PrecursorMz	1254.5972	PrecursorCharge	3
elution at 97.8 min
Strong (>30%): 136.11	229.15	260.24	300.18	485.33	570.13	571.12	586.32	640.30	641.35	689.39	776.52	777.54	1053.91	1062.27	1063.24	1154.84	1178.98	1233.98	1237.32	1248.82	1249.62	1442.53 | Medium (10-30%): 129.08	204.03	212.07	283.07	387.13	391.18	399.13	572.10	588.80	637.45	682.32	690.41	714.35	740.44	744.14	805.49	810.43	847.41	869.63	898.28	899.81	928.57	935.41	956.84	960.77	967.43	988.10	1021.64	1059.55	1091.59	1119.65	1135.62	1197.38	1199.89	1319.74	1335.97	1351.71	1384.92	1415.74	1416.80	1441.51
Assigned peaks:
m/z 260.24: y2+ +LK
m/z 391.18: y3+ +M
m/z 637.45: y5+ +FV
m/z 967.43: y8+ +TND
m/z 1415.74: y12+
m/z 928.57: y16++
m/z 956.84: y17++ +G
m/z 1062.27: y19++ +PL
m/z 1119.65: y20++ +N[Deamidated]
m/z 1384.92: y25++
m/z 1441.51: y26++ +L
m/z 1053.91: y28+++ +YD
m/z 1178.98: y32+++
m/z 229.15: b2+ +NN
m/z 300.18: b3+ +A
m/z 387.13: b4+ +S
m/z 1091.59: b30+++
m/z 129.08: y1-H2O+
m/z 212.07: b2-NH3+
m/z 283.07: b3-NH3+
m/z 899.81: b25+++ or y15++
m/z 1248.82: prec-H2O+++
m/z 136.11: imm. Y
m/z 1416.80: y12+ isotope
Candidate peptides: {"NNASTDYDLSDKSIN[Deamidated]PLGGFVHYGEVTNDFVMLK": "possible, 50%", "NNASTDYDLSDKSINPLGGFVHYGEVTNDFVMLK selected as M+1": "unlikely, 30%"}
Observed mass: 3760.770 Da

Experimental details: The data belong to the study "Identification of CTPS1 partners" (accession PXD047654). Sampled organism(s): Homo sapiens. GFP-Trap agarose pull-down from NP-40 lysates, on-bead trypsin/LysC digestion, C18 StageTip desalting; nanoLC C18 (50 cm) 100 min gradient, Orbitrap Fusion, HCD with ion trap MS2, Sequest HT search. The sample: strain: HEK293T; material: cells; extract: GFP-Trap immunoprecipitate, on-bead tryptic digest. Protease used: trypsin. Note that the data were acquired on Orbitrap Fusion with HCD fragmentation. Fragments were measured at unit resolution, so match them within 0.5 m/z.